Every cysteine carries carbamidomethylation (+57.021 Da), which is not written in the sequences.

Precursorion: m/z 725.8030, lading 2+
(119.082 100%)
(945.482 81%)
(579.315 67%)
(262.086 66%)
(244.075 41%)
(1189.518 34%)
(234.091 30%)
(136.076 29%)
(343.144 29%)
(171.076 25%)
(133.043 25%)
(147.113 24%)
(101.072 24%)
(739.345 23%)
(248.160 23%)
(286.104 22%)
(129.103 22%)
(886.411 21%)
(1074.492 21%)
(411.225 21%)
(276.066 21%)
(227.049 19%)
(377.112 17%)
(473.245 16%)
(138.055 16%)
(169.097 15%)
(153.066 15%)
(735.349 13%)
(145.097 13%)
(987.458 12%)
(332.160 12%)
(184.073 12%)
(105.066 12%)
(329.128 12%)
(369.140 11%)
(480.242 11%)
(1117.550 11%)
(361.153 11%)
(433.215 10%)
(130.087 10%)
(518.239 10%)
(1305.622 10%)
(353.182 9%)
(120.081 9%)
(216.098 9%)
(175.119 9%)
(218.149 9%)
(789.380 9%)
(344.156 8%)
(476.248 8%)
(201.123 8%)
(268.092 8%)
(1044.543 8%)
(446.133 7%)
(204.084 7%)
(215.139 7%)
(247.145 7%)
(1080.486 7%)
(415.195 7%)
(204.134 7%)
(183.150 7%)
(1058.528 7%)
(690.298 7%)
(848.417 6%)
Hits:
- TCDSTFCPAYTK (99%)
Molecular formula: C61H91N15O22S2
Intensity explained: 44%
Bonds covered: 9 of 11
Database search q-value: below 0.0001
Measured neutral mass: 1449.591 Da
Labelled peaks: 120.081 (immonium F), 129.103 (y1-H2O), 130.087 (y1-NH3), 133.043 (immonium C(cam)), 136.076 (immonium Y), 147.113 (y1), 234.091 (a2), 244.075 (b2-H2O), 248.160 (y2), 262.086 (b2), 329.128 (int(CPA)), 332.160 (int(PAY)), 377.112 (b3), 411.225 (y3), 446.133 (b4-H2O), 579.315 (y5), 739.345 (y6), 886.411 (y7), 987.458 (y8), 1074.492 (y9), 1189.518 (y10)

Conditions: The runs appear to be proteomic (1 µg total) injections of what may be sand samples, possibly extracted with acetic acid. They fall into two groups (e1 and e2) with three runs each. Enzyme used for proteolysis: trypsin. The data were collected using HCD fragmentation.